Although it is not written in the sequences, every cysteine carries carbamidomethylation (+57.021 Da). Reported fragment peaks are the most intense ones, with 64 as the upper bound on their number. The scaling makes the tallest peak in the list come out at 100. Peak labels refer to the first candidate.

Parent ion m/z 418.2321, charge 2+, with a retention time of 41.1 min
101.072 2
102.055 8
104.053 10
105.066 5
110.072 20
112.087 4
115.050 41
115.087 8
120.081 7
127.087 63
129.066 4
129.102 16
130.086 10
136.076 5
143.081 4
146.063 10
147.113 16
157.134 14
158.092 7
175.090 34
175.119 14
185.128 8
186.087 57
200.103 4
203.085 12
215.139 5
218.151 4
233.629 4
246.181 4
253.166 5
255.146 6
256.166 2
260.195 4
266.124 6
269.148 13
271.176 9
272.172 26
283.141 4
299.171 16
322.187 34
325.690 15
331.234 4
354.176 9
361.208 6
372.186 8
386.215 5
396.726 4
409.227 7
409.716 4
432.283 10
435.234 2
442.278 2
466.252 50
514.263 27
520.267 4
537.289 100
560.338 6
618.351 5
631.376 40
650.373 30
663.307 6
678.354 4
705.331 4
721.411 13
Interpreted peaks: 175.119 [y1], 272.172 [y2], 409.227 [y3], 466.252 [y4], 233.629 [y4^2], 537.289 [y5], 269.148 [y5^2], 650.373 [y6], 325.690 [y6^2], 721.411 [y7], 361.208 [y7^2], 115.050 [b1], 186.087 [b2], 299.171 [b3], 255.146 [y2-NH3], 520.267 [y5-NH3], 158.092 [a2], 271.176 [a3], 409.716 [parent-NH3^2], 101.072 [int AG-CO], 129.066 [int AG], 157.134 [int AL-CO], 185.128 [int AL], 256.166 [int ALA], 266.124 [int AGH], 110.072 [immonium H], 112.087 [immonium R-NH3]
Possible sequences: {"[+43.0058]-AALAGHPR": "almost certain, 99%"}
Calculated mass: 834.4460 Da | Error: +4.3 ppm | Cleavages seen: 7 of 7 | Precursor neutral mass: 834.450 Da | Order taken from the database: none

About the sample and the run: In terms of species, the sample is from Homo sapiens. Sample details: material: cell line; strain: SNU119. Digestion: trypsin. Ions fragmented via HCD.